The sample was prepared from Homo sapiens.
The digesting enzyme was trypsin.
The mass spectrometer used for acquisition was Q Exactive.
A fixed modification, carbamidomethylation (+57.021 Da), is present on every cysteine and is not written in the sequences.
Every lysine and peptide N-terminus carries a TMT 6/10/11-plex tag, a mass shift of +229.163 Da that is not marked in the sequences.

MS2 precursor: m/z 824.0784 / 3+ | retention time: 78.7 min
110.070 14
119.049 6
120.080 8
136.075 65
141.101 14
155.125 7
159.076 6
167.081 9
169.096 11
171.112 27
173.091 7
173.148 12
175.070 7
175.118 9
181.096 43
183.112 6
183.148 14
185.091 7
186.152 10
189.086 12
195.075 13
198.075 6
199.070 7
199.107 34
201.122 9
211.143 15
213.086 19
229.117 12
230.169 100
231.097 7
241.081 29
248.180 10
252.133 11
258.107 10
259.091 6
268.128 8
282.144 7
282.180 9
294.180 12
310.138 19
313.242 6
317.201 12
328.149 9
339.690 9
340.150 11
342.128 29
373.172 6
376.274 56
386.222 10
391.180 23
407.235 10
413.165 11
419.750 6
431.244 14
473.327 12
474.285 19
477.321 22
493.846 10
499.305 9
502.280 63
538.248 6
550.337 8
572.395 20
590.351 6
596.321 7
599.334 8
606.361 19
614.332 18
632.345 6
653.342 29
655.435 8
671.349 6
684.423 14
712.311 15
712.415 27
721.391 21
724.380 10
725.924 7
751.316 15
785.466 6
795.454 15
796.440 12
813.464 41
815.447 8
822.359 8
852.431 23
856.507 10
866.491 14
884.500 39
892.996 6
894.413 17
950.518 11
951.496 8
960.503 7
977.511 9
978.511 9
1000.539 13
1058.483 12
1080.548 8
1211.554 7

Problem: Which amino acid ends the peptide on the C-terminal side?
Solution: Lysine, K.

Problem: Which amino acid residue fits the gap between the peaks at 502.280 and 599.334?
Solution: Gap 97.054: proline (P), residue mass 97.053.

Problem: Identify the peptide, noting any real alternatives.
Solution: {"SNAPITAPT(ph)EVEVMDETK": "confident"}

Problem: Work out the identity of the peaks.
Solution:
mz,ion
230.169,cleaved tag
282.180,internal-API
317.201,b1
376.274,y1
431.244,b2
474.285,a3
477.321,y2
502.280,b3
599.334,b4
606.361,y3
684.423,a5
712.415,b5
721.391,y4
785.466,a6
795.454,b6-H2O
796.440,b6-NH3
813.464,b6
852.431,y5
856.507,a7
866.491,b7-H2O
884.500,b7
951.496,y6
1080.548,y7

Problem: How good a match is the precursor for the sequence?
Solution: Since the calculated m/z is 824.0778, the error works out to +0.7 ppm.